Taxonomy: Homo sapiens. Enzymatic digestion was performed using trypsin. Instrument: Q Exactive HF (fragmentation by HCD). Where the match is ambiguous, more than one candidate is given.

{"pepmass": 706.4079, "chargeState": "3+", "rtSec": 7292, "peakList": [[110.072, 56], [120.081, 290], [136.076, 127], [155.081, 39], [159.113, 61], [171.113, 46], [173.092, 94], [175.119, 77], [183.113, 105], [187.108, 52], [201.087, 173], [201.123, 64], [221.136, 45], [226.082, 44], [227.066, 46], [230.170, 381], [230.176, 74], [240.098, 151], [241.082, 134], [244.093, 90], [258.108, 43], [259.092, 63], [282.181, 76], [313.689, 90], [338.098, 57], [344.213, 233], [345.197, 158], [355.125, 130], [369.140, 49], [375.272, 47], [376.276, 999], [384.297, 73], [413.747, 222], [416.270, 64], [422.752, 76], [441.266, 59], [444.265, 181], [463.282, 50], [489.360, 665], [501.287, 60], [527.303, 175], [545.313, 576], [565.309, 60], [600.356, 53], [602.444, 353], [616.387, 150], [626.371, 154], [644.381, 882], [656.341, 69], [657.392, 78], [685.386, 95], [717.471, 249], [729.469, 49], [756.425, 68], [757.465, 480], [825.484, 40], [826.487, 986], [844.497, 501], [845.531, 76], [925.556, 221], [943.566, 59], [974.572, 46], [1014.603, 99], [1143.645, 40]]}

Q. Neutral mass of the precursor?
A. The calculation (m/z − 1.00728) × 3 returns 2116.202 Da.

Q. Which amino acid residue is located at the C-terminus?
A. K, lysine.

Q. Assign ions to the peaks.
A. int(SV-CO) (159.113), int(VA) (171.113), int(AE-CO) (173.092), int(VT-H2O) (183.113), int(SV) (187.108), int(AE) (201.087), int(VT) (201.123), cleaved tag (230.170), int(EQ-H2O) (240.098), int(EE-H2O) (241.082), int(QD) (244.093), int(EQ) (258.108), int(EE) (259.092), b1 (345.197), y1 (376.276), a2 (416.270), b2 (444.265), y2 (489.360), b3-H2O (527.303), b3 (545.313), y3 (602.444), a4 (616.387), b4-H2O (626.371), b4 (644.381), y4 (717.471), a5 (729.469), b5 (757.465), b6-H2O (826.487), b6 (844.497), y5 (845.531), b7-H2O (925.556), b7 (943.566), y6 (974.572), b8 (1014.603), b9 (1143.645)

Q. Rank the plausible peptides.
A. (tmt)-DVTVLSVAEEQDLLK(tmt) (0.99)